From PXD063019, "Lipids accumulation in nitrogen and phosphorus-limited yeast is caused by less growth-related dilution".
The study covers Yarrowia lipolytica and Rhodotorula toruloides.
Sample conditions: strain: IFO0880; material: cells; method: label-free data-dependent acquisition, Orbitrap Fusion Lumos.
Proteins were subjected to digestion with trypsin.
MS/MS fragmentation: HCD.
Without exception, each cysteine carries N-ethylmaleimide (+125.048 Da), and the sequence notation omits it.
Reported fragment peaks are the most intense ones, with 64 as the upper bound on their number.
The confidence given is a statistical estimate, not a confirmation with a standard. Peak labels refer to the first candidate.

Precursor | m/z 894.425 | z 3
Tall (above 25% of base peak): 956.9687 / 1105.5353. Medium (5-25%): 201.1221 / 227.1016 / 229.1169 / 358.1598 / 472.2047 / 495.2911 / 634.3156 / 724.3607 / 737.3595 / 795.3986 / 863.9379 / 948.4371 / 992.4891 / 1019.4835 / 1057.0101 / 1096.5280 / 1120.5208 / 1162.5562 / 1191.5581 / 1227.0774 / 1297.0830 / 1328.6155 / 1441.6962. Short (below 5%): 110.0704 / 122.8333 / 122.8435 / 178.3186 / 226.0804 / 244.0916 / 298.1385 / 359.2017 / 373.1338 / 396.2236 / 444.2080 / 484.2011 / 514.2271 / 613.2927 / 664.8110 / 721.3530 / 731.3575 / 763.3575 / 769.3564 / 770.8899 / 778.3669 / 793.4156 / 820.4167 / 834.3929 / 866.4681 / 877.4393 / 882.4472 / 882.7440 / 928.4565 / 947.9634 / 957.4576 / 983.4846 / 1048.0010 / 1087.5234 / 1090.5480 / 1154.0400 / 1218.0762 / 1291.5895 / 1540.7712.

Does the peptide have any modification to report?
None to report.

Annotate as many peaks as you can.
359.2017 y(3), 634.3156 y(6), 763.3575 y(7), 834.3929 y(8), 948.4371 y(9), 1120.5208 y(11), 1191.5581 y(12), 1328.6155 y(13), 664.8110 y(13)(2+), 1441.6962 y(14), 721.3530 y(14)(2+), 1540.7712 y(15), 770.8899 y(15)(2+), 820.4167 y(16)(2+), 863.9379 y(17)(2+), 928.4565 y(18)(2+), 956.9687 y(19)(2+), 992.4891 y(20)(2+), 1057.0101 y(21)(2+), 1105.5353 y(22)(2+), 1162.5562 y(23)(2+), 1227.0774 y(24)(2+), 1291.5895 y(25)(2+), 229.1169 b(2), 358.1598 b(3), 472.2047 b(4), 947.9634 y(19)-H2O(2+), 983.4846 y(20)-H2O(2+), 1048.0010 y(21)-H2O(2+), 1096.5280 y(22)-H2O(2+), 1154.0400 y(23)-NH3(2+), 1218.0762 y(24)-H2O(2+), 201.1221 a(2), 444.2080 a(4), 226.0804 int EN-H2O, 227.1016 int PE, 244.0916 int EN, 298.1385 int PEA, 373.1338 int EEN, 484.2011 int PEAGE, 110.0704 H immonium

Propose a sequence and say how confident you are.
VEENPEAGESVVLHATANAESSTPSR
Estimated confidence: very strong, 99%

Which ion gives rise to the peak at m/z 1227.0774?
The peak at m/z 1227.0774 is assigned to y(24)(2+), which represents the last 24 residues (ENPEAGESVVLHATANAESSTPSR), charge 2+.

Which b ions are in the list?
b2, b3 and b4.